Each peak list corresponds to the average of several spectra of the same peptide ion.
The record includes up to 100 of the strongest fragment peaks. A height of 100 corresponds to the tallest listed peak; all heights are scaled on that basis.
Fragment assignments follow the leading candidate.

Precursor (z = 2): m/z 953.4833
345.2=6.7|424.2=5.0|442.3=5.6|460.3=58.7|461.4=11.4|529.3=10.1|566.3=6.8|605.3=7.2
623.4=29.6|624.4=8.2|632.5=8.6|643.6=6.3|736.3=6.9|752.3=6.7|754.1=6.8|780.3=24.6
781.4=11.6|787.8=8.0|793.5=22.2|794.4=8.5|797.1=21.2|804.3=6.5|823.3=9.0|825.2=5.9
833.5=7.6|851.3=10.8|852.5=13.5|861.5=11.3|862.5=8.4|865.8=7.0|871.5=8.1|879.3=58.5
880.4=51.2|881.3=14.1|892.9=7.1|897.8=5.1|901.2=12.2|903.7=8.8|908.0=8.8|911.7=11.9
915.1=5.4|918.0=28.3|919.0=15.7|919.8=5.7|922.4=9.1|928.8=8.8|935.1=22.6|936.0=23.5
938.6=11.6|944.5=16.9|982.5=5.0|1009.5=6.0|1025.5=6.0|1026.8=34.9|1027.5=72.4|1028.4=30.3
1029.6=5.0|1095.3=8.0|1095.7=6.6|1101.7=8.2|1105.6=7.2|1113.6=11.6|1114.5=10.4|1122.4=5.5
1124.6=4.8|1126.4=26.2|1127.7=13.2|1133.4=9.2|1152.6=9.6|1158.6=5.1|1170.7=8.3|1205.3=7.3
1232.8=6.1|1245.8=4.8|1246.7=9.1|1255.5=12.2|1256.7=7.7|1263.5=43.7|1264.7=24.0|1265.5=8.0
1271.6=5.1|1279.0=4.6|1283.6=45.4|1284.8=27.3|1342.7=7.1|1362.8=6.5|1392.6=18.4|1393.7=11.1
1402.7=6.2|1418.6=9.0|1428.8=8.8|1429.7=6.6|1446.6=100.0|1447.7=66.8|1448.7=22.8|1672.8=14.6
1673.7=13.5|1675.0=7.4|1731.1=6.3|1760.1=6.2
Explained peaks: 460.3 = y4, 623.4 = y5, 736.3 = y6, 793.5 = y7, 880.4 = y8, 1027.5 = y9, 1126.4 = y10, 1263.5 = y11, 632.5 = y11++, 1392.6 = y12, 797.1 = y14++, 918.0 = y16++, 780.3 = b7, 879.3 = b8, 1113.6 = b10, 1170.7 = b11, 1283.6 = b12, 1446.6 = b13, 1672.8 = b15, 345.2 = y3-H2O, 442.3 = y4-H2O, 605.3 = y5-H2O, 1152.6 = b11-H2O, 1428.8 = b13-H2O, 752.3 = a7, 861.5 = y15++ or b8-H2O, 944.5 = p-H2O++, 461.4 = y4 13C, 624.4 = y5 13C, 781.4 = b7 13C, 794.4 = y7 13C, 881.3 = y8 13C, 1028.4 = y9 13C, 1264.7 = y11 13C, 1393.7 = y12 13C, 1429.7 = b13-H2O 13C, 1447.7 = b13 13C, 1673.7 = b15 13C
Best hit: ALESLEHVFSGLYPESK
ID confidence: 0.99
Next best: n/a
Chemical formula: C87H132N20O28
Calculated mass: 1904.9520 Da
Explained intensity: 62%
Bonds covered: 12 of 16
Residues whose order the peaks leave open: L2-E3, S4-L5, P14-E15, S16-K17

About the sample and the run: The sample material stems from Schizosaccharomyces pombe. Peptides were fragmented with CID. Low-resolution MS/MS; allow 0.5 m/z on fragment masses.